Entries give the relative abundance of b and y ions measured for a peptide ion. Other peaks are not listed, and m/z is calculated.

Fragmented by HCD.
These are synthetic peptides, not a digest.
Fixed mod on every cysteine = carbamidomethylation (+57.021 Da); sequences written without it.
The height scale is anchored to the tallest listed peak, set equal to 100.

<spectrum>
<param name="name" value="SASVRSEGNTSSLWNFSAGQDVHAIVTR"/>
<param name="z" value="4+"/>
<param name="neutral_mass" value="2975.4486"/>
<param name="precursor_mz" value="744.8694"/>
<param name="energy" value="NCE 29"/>
<mass>159.076 175.119 276.167 348.711 375.235 398.245 488.319 495.236 501.278 538.752 548.299 559.356 567.622 582.268 583.817 627.333 638.810 696.415 700.868 717.353 731.850 757.889 774.374 795.484 850.929 862.405 888.417 907.471 910.510 950.987 989.465 994.503 1076.497 1095.591 1163.529 1166.628 1253.660 1276.613</mass>
<relInt>14 20 13 8 25 7 14 25 10 4 47 27 6 7 43 100 5 36 92 18 23 94 7 18 64 17 21 16 20 12 15 8 12 21 17 19 15 38</relInt>
<label>"b2" "y1" "y2" "y6^2+" "y3" "y7^2+" "y4" "b10^2+" "b5" "b11^2+" "y10^2+" "y5" "y15^3+" "b12^2+" "y11^2+" "y12^2+" "b13^2+" "y6" "y13^2+" "b7" "b14^2+" "y14^2+" "b8" "y7" "y15^2+" "b16^2+" "b9" "y16^2+" "y8" "y17^2+" "b10" "y18^2+" "b11" "y10" "b12" "y11" "y12" "b13"</label>
</spectrum>

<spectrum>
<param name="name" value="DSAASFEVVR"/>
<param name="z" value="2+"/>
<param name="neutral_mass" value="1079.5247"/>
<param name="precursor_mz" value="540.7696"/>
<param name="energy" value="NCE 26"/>
<mass>175.119 203.066 274.103 274.187 325.187 345.140 368.703 373.256 404.222 432.173 439.740 483.256 502.298 579.241 649.367 708.284 736.399 807.436 878.473 906.420 965.505</mass>
<relInt>6 17 33 6 1 22 3 8 2 7 5 1 20 1 38 1 100 66 27 1 1</relInt>
<label>"y1" "b2" "b3" "y2" "y5^2+" "b4" "y6^2+" "y3" "y7^2+" "b5" "y8^2+" "y9^2+" "y4" "b6" "y5" "b7" "y6" "y7" "y8" "b9" "y9"</label>
</spectrum>

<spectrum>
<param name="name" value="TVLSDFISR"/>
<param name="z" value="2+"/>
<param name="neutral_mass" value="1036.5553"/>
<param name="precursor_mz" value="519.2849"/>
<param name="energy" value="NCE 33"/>
<mass>175.119 201.123 262.151 314.207 375.235 401.239 419.227 516.266 522.303 637.330 663.335 724.362 837.446 936.515</mass>
<relInt>4 51 3 3 3 1 1 1 18 14 1 47 100 1</relInt>
<label>"y1" "b2" "y2" "b3" "y3" "b4" "y7^2+" "b5" "y4" "y5" "b6" "y6" "y7" "y8"</label>
</spectrum>

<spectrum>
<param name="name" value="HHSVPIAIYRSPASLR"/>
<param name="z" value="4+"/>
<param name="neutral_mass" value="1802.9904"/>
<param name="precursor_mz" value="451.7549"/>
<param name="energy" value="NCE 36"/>
<mass>138.066 175.119 181.582 231.116 272.166 275.125 279.643 288.203 362.157 375.235 393.733 446.272 461.226 475.264 531.806 543.325 567.325 623.867 630.357 671.362 672.393 742.399</mass>
<relInt>1 19 1 3 1 38 5 1 12 3 2 1 44 21 23 10 100 33 17 2 18 1</relInt>
<label>"b2^2+" "y1" "b3^2+" "b4^2+" "y5^2+" "b2" "b5^2+" "y2" "b3" "y3" "y7^2+" "y4" "b4" "y8^2+" "y9^2+" "y5" "y10^2+" "y11^2+" "y6" "b6" "y12^2+" "b7"</label>
</spectrum>

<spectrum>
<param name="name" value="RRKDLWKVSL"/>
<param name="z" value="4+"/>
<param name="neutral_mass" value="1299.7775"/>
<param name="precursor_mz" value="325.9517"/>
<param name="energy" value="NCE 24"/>
<mass>132.102 186.115 219.134 278.669 285.836 328.535 335.211 361.558 390.568 428.251 446.297 492.299</mass>
<relInt>70 12 31 86 37 23 10 35 100 33 57 62</relInt>
<label>"y1" "b4^3+" "y2" "b4^2+" "b6^3+" "b7^3+" "b5^2+" "b8^3+" "b9^3+" "b6^2+" "y4" "b7^2+"</label>
</spectrum>

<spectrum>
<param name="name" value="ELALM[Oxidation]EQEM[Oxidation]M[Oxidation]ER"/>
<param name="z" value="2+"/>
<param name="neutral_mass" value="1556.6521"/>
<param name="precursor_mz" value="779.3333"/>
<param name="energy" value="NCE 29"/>
<mass>175.119 243.134 304.162 314.171 427.255 451.197 566.209 574.291 598.232 622.751 658.270 703.333 714.812 727.275 831.392 855.333 984.376 1107.470 1131.411 1244.496 1315.533</mass>
<relInt>24 50 14 75 14 20 52 7 36 41 22 4 6 52 3 54 100 2 71 24 18</relInt>
<label>"y1" "b2" "y2" "b3" "b4" "y3" "y8^2+" "b5" "y4" "y9^2+" "y10^2+" "b6" "y11^2+" "y5" "b7" "y6" "y7" "b9" "y8" "y9" "y10"</label>
</spectrum>